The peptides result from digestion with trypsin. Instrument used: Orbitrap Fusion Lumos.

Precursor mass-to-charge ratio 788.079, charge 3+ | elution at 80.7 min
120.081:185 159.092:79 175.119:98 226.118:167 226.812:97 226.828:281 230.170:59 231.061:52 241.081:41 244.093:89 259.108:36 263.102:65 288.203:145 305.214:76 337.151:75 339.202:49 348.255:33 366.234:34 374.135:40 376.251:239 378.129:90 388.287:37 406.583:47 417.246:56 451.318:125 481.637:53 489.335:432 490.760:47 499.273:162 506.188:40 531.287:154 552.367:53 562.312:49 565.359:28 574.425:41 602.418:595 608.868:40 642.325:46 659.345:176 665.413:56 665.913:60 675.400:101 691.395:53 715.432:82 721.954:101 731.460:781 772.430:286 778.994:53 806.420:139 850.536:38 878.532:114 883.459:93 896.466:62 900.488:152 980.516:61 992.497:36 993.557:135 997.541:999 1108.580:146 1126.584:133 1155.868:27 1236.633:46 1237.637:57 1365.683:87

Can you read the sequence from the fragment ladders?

Precursor neutral mass is 2361.215 Da (m/z 788.079, charge state 3+).

Series: y; read from: C-terminus; start: water plus a proton (19.018):
y1 175.119: +156.101 = R
y2 288.203: +113.084 = L/I
y3 417.246: +129.043 = E
y4 531.287: +114.041 = N
y5 659.345: +128.058 = Q
y6 772.430: +113.085 = L/I
y7 900.488: +128.058 = Q
y8 997.541: +97.053 = P
y9 1126.584: +129.043 = E
Last y ion to MH+: 1235.64 = a gap of unknown composition

Start at 1.007 (a proton) and follow the b series from the N-terminus:
b1 376.251: +375.244 = A with the terminal +304.21
b2 489.335: +113.084 = L/I
b3 602.418: +113.083 = L/I
b4 731.460: +129.042 = E
b5 878.532: +147.072 = F
b6 993.557: +115.025 = D
b7 1108.580: +115.023 = D
b8 1236.633: +128.053 = Q
b9 1365.683: +129.050 = E

So the match is (tmtpro)-ALLEFDDQEPQLQNEIR, and its mass works out to 2361.214 Da. The steps do not tell L from I, so the letters chosen there are not shown by the ladders.

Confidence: very high
Labelled peaks:
997.54	y(8)
731.46	b(4)
602.42	b(3)
489.34	b(2)
772.43	y(6)
376.25	b(1)
120.08	F immonium
659.35	y(5)
226.12	int PQ
499.27	y(8)²⁺
531.29	y(4)
900.49	y(7)
1108.58	b(7)
288.20	y(2)
993.56	b(6)
1126.58	y(9)
878.53	b(5)
175.12	y(1)
883.46	y(7)-NH3
378.13	int FDD
244.09	int DQ
1365.68	b(9)
305.21	tag ion
263.10	int FD
980.52	y(8)-NH3
1237.64	b(8)+i
417.25	y(3)
231.06	int DD
339.20	int PQL
490.76	y(8)-NH3²⁺
1236.63	b(8)
642.33	y(5)-NH3
574.43	a(3)
506.19	int FDDQ
850.54	a(5)
348.26	a(1)